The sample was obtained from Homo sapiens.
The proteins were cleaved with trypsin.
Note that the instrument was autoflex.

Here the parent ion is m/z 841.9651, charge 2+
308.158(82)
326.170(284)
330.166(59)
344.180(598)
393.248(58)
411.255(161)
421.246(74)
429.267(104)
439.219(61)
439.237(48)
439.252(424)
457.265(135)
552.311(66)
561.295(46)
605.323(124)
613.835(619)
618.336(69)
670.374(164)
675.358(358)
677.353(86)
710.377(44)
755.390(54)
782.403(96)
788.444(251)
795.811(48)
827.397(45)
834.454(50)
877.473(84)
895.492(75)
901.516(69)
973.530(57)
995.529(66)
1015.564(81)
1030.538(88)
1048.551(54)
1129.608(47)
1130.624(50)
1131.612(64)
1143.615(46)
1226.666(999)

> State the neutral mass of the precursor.
Applying (m/z − 1.00728) × 2 yields 1681.916 Da.

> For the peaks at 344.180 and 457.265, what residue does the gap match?
The separation is 113.085, consistent with leucine or isoleucine (L/I) at residue mass 113.084.

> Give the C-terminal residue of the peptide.
Arginine (R)

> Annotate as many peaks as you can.
1226.666 is y11, 613.835 is y11++, 344.180 is b3, 439.252 is b4-H2O, 675.358 is y6, 326.170 is b3-H2O, 788.444 is y7, 670.374 is y12++, 457.265 is b4, 605.323 is y11-NH3++, 429.267 is a4, 782.403 is b7, 877.473 is b8-H2O, 1015.564 is y9, 895.492 is b8, 618.336 is y5, 901.516 is y8, 552.311 is PNNLI internal, 1048.551 is b10-NH3, 1129.608 is y10

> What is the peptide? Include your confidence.
ELTIPNNLIGC(cam)IIGR (99%)